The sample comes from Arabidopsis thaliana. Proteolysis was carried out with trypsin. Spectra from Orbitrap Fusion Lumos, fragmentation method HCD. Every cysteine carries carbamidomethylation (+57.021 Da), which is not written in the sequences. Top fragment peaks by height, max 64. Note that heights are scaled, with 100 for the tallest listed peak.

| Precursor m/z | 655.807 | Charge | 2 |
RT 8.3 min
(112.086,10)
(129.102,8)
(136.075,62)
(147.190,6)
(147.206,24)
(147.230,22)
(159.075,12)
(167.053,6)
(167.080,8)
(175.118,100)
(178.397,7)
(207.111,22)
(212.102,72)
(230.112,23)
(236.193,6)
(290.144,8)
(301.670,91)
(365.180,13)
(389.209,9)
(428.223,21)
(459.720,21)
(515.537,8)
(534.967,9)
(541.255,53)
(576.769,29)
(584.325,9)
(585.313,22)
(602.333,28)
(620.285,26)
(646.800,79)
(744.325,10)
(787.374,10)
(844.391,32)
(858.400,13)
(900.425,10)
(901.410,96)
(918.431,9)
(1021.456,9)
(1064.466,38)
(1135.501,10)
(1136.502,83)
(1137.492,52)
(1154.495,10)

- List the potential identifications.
  ASAYGGSDGRVDR - very high

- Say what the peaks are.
    112.09 Imm-R-NH3
  136.08 Imm-Y
  159.08 b2
  175.12 y1
  212.10 b3-H2O
  230.11 b3
  290.14 y2
  389.21 y3
  428.22 internal DGRV
  459.72 y9++
  541.26 y10++
  576.77 y11++
  584.33 y5-H2O
  585.31 y5-NH3
  602.33 y5
  620.29 y12++
  646.80 precursor-H2O++
  844.39 y8-NH3
  900.43 y9-H2O
  901.41 y9-NH3
  918.43 y9
  1021.46 b11
  1064.47 y10-NH3
  1135.50 y11-NH3

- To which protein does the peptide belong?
  Glycine-rich RNA-binding protein RZ1C (RZ1C, Q8RWN5), residues 159 to 171 (shared; other genes: 2).